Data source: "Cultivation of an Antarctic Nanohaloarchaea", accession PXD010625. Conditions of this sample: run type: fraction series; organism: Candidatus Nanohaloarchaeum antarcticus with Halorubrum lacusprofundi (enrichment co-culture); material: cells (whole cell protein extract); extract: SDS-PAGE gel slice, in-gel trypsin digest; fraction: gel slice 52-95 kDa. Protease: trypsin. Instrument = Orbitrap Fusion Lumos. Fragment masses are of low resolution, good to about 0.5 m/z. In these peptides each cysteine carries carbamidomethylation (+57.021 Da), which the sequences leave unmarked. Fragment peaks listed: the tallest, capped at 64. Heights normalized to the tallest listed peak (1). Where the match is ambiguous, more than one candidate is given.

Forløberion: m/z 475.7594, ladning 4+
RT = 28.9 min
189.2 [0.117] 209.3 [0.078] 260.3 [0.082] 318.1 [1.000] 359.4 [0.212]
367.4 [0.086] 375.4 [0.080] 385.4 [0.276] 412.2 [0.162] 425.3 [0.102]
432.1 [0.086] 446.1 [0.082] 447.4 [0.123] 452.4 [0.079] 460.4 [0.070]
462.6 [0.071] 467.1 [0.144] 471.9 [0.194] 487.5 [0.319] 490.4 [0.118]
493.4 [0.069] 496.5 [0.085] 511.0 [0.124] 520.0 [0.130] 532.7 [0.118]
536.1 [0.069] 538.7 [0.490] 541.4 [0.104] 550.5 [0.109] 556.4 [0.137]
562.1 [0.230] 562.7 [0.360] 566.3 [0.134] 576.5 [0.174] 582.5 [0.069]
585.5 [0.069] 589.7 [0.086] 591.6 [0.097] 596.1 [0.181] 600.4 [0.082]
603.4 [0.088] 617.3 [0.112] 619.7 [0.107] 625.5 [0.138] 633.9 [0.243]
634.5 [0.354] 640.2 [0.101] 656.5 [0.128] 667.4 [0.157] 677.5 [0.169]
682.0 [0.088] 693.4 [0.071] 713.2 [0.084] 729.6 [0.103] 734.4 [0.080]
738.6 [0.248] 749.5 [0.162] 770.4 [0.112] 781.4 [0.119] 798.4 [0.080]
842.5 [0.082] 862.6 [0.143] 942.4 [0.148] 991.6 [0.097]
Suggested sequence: DTAHLENKELDFKVIK
Conf.: 0.99
Other candidates: n/a
PTMs: none; Chemical formula: C85H138N22O27; Monoisotopic mass: 1899.0102 Da; Precursor error: -0.9 ppm; Matched intensity: 49%; Bonds covered: 14 of 15; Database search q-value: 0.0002; Observed mass: 1899.008 Da; Order taken from the database: D1-T2
Annotation:
- 189.2: a2
- 260.3: y2
- 318.1: y5 2+
- 359.4: y3
- 375.4: y6 2+
- 425.3: b4
- 432.1: y7 2+
- 487.5: y4
- 496.5: y8 2+
- 520.0: b9 2+
- 538.7: y13 3+
- 576.5: b10 2+
- 585.5: b15 3+
- 617.3: y10 2+
- 633.9: b11 2+
- 634.5: y5
- 667.4: b6
- 682.0: y11 2+
- 738.6: y12 2+
- 749.5: y6
- 781.4: b7
- 842.5: y14 2+
- 862.6: y7
- 991.6: y8